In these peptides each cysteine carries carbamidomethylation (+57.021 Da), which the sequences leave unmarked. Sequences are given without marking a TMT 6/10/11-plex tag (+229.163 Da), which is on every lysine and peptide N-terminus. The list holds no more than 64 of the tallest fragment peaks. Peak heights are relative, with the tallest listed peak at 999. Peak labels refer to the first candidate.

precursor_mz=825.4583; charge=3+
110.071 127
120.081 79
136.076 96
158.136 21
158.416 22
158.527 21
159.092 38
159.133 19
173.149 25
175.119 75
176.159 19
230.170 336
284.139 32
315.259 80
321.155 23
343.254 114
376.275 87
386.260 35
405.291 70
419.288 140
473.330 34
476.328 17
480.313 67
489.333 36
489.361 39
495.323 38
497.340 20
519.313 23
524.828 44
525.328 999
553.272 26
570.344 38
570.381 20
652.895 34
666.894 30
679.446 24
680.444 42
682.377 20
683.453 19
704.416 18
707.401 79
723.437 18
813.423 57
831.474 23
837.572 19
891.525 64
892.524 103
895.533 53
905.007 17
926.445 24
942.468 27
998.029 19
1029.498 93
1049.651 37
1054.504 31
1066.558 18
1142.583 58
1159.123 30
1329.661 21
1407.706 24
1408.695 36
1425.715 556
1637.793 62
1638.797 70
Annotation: 175.119 [y(1) +R], 553.272 [y(4) +SQY], 813.423 [y(6) +FL], 942.468 [y(7) +E], 1029.498 [y(8) +S], 1142.583 [y(9) +L], 1425.715 [y(11) +PW], 1637.793 [y(13) +PD], 998.029 [y(14) 2+ +K], 1066.558 [y(15) 2+ +H], 343.254 [b(1) +I], 480.313 [b(2) +H], 837.572 [b(3) +K], 419.288 [b(3) 2+], 1049.651 [b(5) +PD], 525.328 [b(5) 2+], 666.894 [b(7) 2+ +PW], 723.437 [b(8) 2+ +L], 831.474 [b(10) 2+ +SE], 905.007 [b(11) 2+ +F], 321.155 [y(2)-NH3], 1407.706 [y(11)-H2O], 1408.695 [y(11)-NH3], 315.259 [a(1)], 284.139 [int(PW)], 495.323 [int(HK)], 570.344 [int(KPD)], 707.401 [int(HKPD)], 110.071 [immonium H], 120.081 [immonium F], 136.076 [immonium Y], 159.092 [immonium W], 230.170 [whole tag], 1638.797 [y(13) isotope]
Sequence: IHKPDPWLSEFLSQYR
Est. probability: 99%
Theoretical neutral mass: 2473.3524 Da; Precursor mass error: +0.3 ppm; Intensity explained: 77%; Organism: Mus musculus; Residues whose order the peaks leave open: P4-D5, P6-W7, S13-Y15

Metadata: Sample source (organism): Mus musculus. Tissue lysis in RIPA, acetone precipitation, trypsin digestion, TMT11plex labelling, ZIC-HILIC glycopeptide enrichment; Vanquish Neo nanoLC, Orbitrap Exploris 240, DDA stepped HCD. Recorded for this sample: strain: C57BL/6N; sex: male and female mixed in TMT set. Digestion of the proteins employed trypsin. Acquisition details: instrument Orbitrap Exploris 240, fragmentation HCD.